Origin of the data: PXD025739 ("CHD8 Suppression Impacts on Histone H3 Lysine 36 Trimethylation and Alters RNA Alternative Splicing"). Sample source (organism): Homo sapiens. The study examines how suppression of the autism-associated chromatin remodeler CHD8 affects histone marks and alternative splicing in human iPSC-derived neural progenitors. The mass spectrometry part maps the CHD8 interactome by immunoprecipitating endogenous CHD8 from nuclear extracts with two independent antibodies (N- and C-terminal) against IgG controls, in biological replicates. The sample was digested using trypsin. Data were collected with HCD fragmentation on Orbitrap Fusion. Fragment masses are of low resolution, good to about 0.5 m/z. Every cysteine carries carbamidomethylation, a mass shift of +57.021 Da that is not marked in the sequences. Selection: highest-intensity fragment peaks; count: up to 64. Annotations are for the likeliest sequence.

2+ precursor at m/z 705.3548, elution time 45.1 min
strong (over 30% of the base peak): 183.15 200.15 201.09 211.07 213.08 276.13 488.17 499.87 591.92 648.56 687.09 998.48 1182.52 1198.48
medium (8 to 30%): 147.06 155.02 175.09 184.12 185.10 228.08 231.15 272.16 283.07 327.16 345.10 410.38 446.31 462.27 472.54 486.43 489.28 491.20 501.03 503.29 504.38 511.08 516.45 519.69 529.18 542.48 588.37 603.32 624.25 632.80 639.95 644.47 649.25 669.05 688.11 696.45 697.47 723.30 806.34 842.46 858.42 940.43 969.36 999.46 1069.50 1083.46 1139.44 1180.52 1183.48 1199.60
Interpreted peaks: y1 = 175.09, y2 = 276.13, y4 = 488.17, y5 = 603.32, y9 = 998.48, y9++ = 499.87, y11 = 1182.52, y11++ = 591.92, y12++ = 648.56, b2 = 228.08, b2-NH3 = 211.07, b5-H2O = 491.20, a2 = 200.15, precursor-H2O++ = 696.45, y9 13C = 999.46, y11 13C = 1183.48
Ranked matches:
#1 NIPSPGQLDPDTR	99%
PTMs: none
Molecular formula: C59H96N18O22
Theoretical neutral mass: 1408.6947 Da
Precursor error: +0.3 ppm
Share of listed intensity explained: 36%
Bonds covered: 7 of 12
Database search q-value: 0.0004
Protein: Chromodomain-helicase-DNA-binding protein 7 (CHD7, Q9P2D1)
Taxon: Homo sapiens